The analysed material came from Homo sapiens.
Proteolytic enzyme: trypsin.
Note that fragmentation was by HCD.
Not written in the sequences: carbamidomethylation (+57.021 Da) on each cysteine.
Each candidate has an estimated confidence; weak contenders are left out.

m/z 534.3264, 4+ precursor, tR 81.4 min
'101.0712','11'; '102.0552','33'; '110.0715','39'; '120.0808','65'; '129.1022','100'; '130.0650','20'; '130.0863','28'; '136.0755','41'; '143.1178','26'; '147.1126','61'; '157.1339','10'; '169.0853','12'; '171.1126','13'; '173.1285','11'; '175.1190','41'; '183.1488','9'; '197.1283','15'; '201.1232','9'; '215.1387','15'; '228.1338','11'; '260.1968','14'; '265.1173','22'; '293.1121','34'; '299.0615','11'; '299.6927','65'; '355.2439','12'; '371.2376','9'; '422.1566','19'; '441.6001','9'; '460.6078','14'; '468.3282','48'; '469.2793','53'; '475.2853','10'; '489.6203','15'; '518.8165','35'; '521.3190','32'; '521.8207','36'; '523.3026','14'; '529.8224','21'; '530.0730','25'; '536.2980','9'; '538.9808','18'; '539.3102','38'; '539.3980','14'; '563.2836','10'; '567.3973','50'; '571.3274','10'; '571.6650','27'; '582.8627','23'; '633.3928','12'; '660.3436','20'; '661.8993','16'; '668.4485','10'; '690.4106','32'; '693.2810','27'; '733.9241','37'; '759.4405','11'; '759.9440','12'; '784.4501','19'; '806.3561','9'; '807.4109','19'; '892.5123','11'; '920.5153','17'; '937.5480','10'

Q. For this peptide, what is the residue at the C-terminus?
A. R, that is, arginine.

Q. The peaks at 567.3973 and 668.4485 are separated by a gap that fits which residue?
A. Peak-to-peak difference 101.0512; matches threonine (T), residue mass 101.0477.

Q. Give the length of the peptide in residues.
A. 20 residues.

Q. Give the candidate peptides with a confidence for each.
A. RVVLVTSGGTKVPLEARPVR
Match confidence: 0.99

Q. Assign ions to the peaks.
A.
  299.6927 y5^2
  120.0808 b2-17^2
  469.2793 y8^2
  567.3973 b5
  468.3282 b4
  175.1190 y1
  733.9241 y14^2
  518.8165 y9^2
  102.0552 imm E
  690.4106 y13^2
  530.0730 prec-17^4
  582.8627 y10^2
  529.8224 prec-18^4
  784.4501 y15^2
  661.8993 y12^2
  197.1283 internal VP
  489.6203 y14^3
  460.6078 y13^3
  523.3026 y15^3
  759.9440 b15-18^2
  633.3928 y11^2
  355.2439 b3
  173.1285 internal VT-28
  668.4485 b6
  937.5480 y8
  371.2376 y3
  201.1232 internal VT
  441.6001 y12^3

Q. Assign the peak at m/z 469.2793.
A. The identity of the m/z 469.2793 peak is y8^2: the last 8 residues (PLEARPVR), charge 2+.

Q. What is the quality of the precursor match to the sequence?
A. m/z calculated: 534.3259. Resulting error: +0.9 ppm.

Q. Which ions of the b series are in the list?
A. b3, b4, b5 and b6.